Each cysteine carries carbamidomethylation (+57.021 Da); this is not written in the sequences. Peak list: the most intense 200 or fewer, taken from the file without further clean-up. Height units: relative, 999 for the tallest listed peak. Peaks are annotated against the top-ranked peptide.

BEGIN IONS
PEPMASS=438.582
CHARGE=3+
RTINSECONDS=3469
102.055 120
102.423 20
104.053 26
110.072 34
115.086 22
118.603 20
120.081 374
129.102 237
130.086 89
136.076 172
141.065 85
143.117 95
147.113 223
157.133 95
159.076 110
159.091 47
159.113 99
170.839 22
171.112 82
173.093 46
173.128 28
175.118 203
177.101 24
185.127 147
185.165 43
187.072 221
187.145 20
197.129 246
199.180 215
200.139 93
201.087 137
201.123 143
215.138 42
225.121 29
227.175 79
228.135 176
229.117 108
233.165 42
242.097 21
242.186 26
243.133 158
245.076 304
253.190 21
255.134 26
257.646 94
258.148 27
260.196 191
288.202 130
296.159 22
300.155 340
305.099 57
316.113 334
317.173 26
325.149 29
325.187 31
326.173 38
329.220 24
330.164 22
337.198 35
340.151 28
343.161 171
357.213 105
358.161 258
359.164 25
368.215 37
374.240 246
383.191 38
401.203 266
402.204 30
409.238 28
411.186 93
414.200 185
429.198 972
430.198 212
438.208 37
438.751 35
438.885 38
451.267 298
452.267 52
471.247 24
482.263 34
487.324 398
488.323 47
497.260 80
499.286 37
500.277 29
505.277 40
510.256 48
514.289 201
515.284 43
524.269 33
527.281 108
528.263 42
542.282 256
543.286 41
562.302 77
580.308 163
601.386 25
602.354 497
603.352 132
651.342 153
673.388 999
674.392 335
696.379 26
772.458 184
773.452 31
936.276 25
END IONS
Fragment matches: {"102.055": "imm E", "129.102": "y1-H2O", "130.086": "y1-NH3", "143.117": "internal VA-CO", "147.113": "y1", "157.133": "a2", "159.076": "internal AD-CO", "171.112": "internal VA", "185.127": "b2", "187.072": "internal AD", "200.139": "internal LN-CO", "201.123": "internal DL-CO", "215.138": "internal EI-CO", "225.121": "internal EI-H2O", "228.135": "internal LN", "229.117": "internal DL", "242.186": "y2-H2O", "243.133": "internal EI", "245.076": "internal DE", "260.196": "y2", "300.155": "b3", "316.113": "internal ADE", "337.198": "y6++", "340.151": "internal DEI-H2O", "343.161": "internal DLN", "357.213": "y3-NH3", "358.161": "internal DEI", "359.164": "internal DEI iso1", "374.240": "y3", "401.203": "a4", "402.204": "a4 iso1", "411.186": "b4-H2O", "414.200": "internal ADLN", "429.198": "b4", "430.198": "b4 iso1", "487.324": "y4", "488.323": "y4 iso1", "499.286": "y9-NH3++", "514.289": "a5", "524.269": "b5-H2O", "542.282": "b5", "543.286": "b5 iso1", "602.354": "y5", "673.388": "y6", "674.392": "y6 iso1", "772.458": "y7"}
Match: IADEIVADLNLK
Conf.: confident
Runners-up: none in contention
Calculated monoisotopic mass: 1312.7238 Da
Protein match: GMP synthase (glutamine-hydrolyzing) (PSYICH_LOCUS12116, A0A9P0D1R1)
Organism: Psylliodes chrysocephalus
Observed mass: 1312.724 Da
Stretches of unproven order: I1-A2

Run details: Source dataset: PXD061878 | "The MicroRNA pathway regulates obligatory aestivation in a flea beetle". The sample was prepared from Psylliodes chrysocephalus. Sample conditions: material: whole body, adult females (pool of 4). Digestion was done with trypsin. For these measurements the instrument was Q Exactive and fragmentation was done by HCD.